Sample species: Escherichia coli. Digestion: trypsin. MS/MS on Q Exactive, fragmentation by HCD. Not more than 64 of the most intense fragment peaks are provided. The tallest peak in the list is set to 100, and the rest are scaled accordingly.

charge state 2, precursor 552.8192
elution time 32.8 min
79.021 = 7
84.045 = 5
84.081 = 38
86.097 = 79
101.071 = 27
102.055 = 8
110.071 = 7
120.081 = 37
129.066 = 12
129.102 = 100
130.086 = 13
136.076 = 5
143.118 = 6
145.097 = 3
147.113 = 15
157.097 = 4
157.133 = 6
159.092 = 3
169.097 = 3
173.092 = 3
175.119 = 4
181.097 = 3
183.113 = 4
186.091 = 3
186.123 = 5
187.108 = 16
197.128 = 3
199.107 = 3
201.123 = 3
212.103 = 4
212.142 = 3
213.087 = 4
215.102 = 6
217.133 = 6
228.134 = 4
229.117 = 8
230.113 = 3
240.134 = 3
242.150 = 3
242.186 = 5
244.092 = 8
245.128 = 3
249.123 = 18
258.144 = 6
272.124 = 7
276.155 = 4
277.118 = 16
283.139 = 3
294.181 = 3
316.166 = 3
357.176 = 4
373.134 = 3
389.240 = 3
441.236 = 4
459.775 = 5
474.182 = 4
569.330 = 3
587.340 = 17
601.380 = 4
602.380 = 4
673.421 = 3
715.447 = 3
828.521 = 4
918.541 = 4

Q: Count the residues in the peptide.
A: A total of 9 residues.

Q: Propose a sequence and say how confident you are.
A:
  FELKPTLEK, probability 99%

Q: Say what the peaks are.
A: 84.045 = imm E-H2O, 84.081 = imm K-NH3, 86.097 = imm L/I, 102.055 = imm E, 120.081 = imm F, 129.102 = y1-H2O, 130.086 = y1-NH3, 147.113 = y1, 249.123 = a2, 258.144 = y2-H2O, 276.155 = y2, 277.118 = b2, 389.240 = y3, 441.236 = int(PTLE), 569.330 = y5-H2O, 587.340 = y5, 828.521 = y7